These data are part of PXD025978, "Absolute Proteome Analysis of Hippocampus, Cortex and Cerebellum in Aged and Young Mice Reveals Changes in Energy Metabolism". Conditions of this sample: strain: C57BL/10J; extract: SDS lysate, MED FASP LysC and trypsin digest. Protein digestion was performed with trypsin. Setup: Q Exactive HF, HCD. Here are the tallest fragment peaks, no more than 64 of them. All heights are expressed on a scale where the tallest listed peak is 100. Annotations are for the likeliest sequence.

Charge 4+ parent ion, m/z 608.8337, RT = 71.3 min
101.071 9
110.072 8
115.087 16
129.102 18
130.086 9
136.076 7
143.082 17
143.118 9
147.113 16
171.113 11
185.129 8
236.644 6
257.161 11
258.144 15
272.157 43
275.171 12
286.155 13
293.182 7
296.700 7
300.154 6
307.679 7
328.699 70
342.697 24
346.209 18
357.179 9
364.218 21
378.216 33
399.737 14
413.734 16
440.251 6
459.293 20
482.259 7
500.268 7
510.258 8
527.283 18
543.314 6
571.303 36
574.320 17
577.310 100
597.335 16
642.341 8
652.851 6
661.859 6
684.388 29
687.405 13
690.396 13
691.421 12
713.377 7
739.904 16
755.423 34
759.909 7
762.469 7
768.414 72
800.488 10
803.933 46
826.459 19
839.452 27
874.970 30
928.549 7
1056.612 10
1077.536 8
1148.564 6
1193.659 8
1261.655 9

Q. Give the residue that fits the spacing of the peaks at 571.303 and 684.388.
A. Taking the difference yields 113.085, in agreement with leucine or isoleucine (L/I), residue mass 113.084.

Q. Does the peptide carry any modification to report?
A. Yes. Present: oxidation on M4.

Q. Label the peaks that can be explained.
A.
147.113	y1 +K
275.171	y2 +Q
346.209	y3 +A
459.293	y4 +L
574.320	y5 +D
687.405	y6 +L
800.488	y7 +L
928.549	y8 +Q
1056.612	y9 +Q
1193.659	y10 +H
597.335	y10^2
661.859	y11^2 +E
739.904	y13^2 +GV
768.414	y14^2 +G
803.933	y15^2 +A
839.452	y16^2 +A
874.970	y17^2 +A
571.303	b5
286.155	b5^2
684.388	b6 +L
342.697	b6^2
755.423	b7 +A
378.216	b7^2
826.459	b8 +A
413.734	b8^2
129.102	y1-H2O
130.086	y1-NH3
257.161	y2-H2O
258.144	y2-NH3
652.851	y11-H2O^2
691.421	b7-CH4SO
762.469	b8-CH4SO
440.251	b9-H2O^2
115.087	internal AA-CO
143.082	internal AA
185.129	internal LA
300.154	internal DLA
500.268	internal PRM[Oxidation]V
101.071	imm. Q
110.072	imm. H

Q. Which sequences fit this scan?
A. APRM[Oxidation]VLAAAGGVEHQQLLDLAQK
Conf.: almost certain, 99%